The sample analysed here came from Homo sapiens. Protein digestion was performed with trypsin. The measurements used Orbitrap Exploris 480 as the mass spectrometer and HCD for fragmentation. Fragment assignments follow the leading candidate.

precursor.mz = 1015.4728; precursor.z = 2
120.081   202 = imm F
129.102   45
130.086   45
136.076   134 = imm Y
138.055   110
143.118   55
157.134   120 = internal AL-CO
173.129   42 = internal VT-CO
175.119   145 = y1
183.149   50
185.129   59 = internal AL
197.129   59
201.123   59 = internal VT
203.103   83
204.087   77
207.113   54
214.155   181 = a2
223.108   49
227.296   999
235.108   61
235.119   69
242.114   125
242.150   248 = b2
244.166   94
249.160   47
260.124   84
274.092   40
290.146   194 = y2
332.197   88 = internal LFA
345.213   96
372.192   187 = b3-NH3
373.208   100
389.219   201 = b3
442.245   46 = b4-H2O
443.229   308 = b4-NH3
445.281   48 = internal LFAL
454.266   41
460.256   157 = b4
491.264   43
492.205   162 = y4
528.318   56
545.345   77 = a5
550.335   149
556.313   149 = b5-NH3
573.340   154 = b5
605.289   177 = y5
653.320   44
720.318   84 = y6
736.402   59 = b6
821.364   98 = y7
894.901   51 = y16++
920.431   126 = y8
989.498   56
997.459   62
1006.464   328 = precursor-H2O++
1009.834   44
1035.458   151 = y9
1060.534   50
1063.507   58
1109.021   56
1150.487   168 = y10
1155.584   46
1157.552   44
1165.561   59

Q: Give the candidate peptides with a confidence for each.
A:
1) QLFALYSGN[+0.9840]DVTDISDDR (prob. 99%)

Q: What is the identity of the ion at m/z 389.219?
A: Peak m/z 389.219 -> b3: the first 3 residues (QLF), charge 1+.

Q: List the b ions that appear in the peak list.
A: b2, b3, b4, b5 and b6.

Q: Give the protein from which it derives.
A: Haptoglobin-related protein (HPR, P00739), residues 16 to 33.